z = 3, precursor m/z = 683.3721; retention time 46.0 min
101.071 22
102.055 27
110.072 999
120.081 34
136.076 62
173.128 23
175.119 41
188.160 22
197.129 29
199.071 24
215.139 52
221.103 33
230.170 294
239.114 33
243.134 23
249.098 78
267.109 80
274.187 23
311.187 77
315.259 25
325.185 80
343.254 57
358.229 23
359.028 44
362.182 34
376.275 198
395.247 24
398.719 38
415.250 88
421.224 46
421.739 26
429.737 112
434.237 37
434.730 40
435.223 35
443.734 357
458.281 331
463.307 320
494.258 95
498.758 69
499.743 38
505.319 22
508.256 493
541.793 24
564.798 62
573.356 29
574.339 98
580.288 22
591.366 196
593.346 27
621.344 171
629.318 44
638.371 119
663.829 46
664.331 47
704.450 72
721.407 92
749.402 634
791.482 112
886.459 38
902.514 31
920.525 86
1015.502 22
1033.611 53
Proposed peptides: {"(+229.16)-LDYQHEIESLQSK(+229.16)": "very strong, 99%"}
PTMs: a TMT 6/10/11-plex tag on the N-terminus and a TMT 6/10/11-plex tag on K13
Molecular formula: C85[13C]8H148N20[15N]2O29
Calculated mass: 2047.0992 Da
Precursor error: -2.3 ppm
Bond coverage: 12 of 12
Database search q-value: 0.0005
From protein: CAP-Gly domain-containing linker protein 1 (Clip1, Q922J3)
Position in protein: 621-633
Organism: Mus musculus
Marked peaks:
101.071 22 imm(Q)
102.055 27 imm(E)
110.072 999 imm(H)
120.081 34 none
136.076 62 imm(Y)
173.128 23 none
175.119 41 none
188.160 22 none
197.129 29 none
199.071 24 none
215.139 52 int(EI-CO)
221.103 33 none
230.170 294 whole tag
239.114 33 int(HE-CO)
243.134 23 int(EI)
249.098 78 int(HE-H2O)
267.109 80 int(HE)
274.187 23 none
311.187 77 none
315.259 25 a1
325.185 80 none
343.254 57 b1
358.229 23 none
359.028 44 none
362.182 34 none
376.275 198 y1
395.247 24 none
398.719 38 none
415.250 88 none
421.224 46 none
421.739 26 none
429.737 112 none
434.237 37 none
434.730 40 b5-H2O++
435.223 35 b5-NH3++
443.734 357 b5++
458.281 331 b2
463.307 320 y2
494.258 95 none
498.758 69 none
499.743 38 b6-NH3++
505.319 22 none
508.256 493 b6++
541.793 24 none
564.798 62 b7++
573.356 29 y3-H2O
574.339 98 y3-NH3
580.288 22 none
591.366 196 y3
593.346 27 a3
621.344 171 b3
629.318 44 b8++
638.371 119 none
663.829 46 b9-H2O++
664.331 47 b9-H2O++ iso1
704.450 72 y4
721.407 92 a4
749.402 634 b4
791.482 112 y5
886.459 38 b5
902.514 31 y6-H2O
920.525 86 y6
1015.502 22 b6
1033.611 53 y7

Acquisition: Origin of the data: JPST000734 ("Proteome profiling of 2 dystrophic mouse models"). This sample is of Mus musculus origin. The sample: strain: C57BL/6 background; material: tibialis anterior muscle; health: mixed: healthy and Duchenne muscular dystrophy models; multiplexed genotypes: wild type, mdx, mdx52 (3 mice each); fraction: IEF fraction 57. enzyme=trypsin. Fragmentation was carried out by HCD, with Q Exactive as the instrument.